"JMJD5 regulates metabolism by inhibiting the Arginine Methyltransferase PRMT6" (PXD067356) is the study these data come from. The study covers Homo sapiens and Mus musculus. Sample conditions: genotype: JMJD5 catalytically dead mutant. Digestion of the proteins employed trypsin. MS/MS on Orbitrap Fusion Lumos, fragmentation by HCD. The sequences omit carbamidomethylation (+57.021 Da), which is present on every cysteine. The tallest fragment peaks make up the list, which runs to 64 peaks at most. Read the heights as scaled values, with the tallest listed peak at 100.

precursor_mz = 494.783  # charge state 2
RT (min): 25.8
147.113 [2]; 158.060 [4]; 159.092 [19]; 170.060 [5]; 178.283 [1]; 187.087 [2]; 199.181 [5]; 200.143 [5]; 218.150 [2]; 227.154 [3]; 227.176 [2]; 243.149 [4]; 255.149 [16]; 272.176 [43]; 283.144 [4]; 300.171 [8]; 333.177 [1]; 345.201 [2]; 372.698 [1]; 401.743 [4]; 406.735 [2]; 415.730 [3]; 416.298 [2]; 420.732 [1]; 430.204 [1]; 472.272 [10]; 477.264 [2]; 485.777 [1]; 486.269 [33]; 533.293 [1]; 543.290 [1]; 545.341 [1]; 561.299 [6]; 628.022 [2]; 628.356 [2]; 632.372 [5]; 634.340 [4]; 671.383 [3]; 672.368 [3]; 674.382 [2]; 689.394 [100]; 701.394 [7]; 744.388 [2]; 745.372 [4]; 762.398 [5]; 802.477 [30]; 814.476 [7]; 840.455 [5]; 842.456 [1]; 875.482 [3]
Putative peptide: WLGSERIK (high, 99%)
PTMs: none; Calculated monoisotopic mass: 987.5502 Da; Bond coverage: 6 of 7
Fragment annotation:
m/z 689.39: y(6)
m/z 272.18: a(2)
m/z 486.27: prec-NH3^2+
m/z 802.48: y(7)
m/z 159.09: imm(W)
m/z 300.17: b(2)
m/z 632.37: y(5)
m/z 401.74: y(7)^2+
m/z 672.37: y(6)-NH3
m/z 671.38: y(6)-H2O
m/z 416.30: y(3)
m/z 345.20: y(6)^2+
m/z 147.11: y(1)
m/z 545.34: y(4)
m/z 430.20: GSER internal
m/z 842.46: b(7)
m/z 485.78: prec-H2O^2+